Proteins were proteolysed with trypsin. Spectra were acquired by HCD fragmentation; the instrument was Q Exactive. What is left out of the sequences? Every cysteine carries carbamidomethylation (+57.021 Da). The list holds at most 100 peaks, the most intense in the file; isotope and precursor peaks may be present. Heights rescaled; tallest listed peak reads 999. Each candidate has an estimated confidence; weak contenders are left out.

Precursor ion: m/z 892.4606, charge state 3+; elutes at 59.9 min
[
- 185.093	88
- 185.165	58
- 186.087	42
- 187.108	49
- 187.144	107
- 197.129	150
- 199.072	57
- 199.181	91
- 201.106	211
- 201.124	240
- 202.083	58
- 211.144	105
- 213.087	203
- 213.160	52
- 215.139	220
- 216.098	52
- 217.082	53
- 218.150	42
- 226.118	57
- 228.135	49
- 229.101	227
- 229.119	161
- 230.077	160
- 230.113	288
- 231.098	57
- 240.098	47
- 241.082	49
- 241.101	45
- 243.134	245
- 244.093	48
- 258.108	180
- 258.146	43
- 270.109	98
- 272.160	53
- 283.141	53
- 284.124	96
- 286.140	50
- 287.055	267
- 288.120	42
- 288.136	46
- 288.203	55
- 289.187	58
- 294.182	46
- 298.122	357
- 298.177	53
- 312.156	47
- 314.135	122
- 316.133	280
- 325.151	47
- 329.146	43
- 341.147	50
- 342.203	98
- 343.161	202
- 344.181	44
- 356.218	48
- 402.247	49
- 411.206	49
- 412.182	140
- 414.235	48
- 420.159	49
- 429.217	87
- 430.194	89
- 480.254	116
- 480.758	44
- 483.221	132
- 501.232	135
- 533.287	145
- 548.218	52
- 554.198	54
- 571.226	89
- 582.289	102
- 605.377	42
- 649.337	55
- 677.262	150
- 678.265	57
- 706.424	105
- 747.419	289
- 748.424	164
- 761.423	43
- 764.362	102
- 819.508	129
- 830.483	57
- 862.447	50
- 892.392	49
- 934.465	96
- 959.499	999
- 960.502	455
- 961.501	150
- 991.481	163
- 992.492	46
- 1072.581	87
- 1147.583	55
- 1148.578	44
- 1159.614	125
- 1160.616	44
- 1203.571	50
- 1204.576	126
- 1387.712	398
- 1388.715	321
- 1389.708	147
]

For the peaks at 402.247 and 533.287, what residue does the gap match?
The separation is 131.040, consistent with methionine (M) at residue mass 131.040.

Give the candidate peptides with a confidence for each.
#1 GTEAAAVTTIEIMPMSLPDTIMLNR, near certain, 98%

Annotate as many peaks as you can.
270.109 b(3)-18, 272.160 int. AVT, 288.120 b(3), 298.122 int. PMS-18, 298.177 int. SLP, 314.135 int. PDT, 316.133 int. PMS, 341.147 b(4)-18, 343.161 int. EAAA, 344.181 int. TIE, 356.218 int. IEI, 402.247 y(3), 412.182 b(5)-18, 429.217 int. PMSL, 430.194 b(5), 480.254 y(8)^2+, 480.758 y(8)^2+ iso1, 483.221 b(6)-18, 501.232 b(6), 533.287 y(4), 582.289 b(7)-18, 747.419 y(6), 748.424 y(6) iso1, 862.447 y(7), 959.499 y(8), 960.502 y(8) iso1, 961.501 y(8) iso2, 1072.581 y(9), 1159.614 y(10), 1160.616 y(10) iso1, 1387.712 y(12), 1388.715 y(12) iso1, 1389.708 y(12) iso2

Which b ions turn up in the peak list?
b3, b5 and b6.

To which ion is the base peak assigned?
m/z 959.499 corresponds to y(8), i.e. the last 8 residues (PDTIMLNR), charge 1+.

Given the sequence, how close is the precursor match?
Calculated m/z 892.4533 implies an error of +8.2 ppm.

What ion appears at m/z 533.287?
The peak at m/z 533.287 comes from y(4), that is, the last 4 residues (MLNR), charge 1+.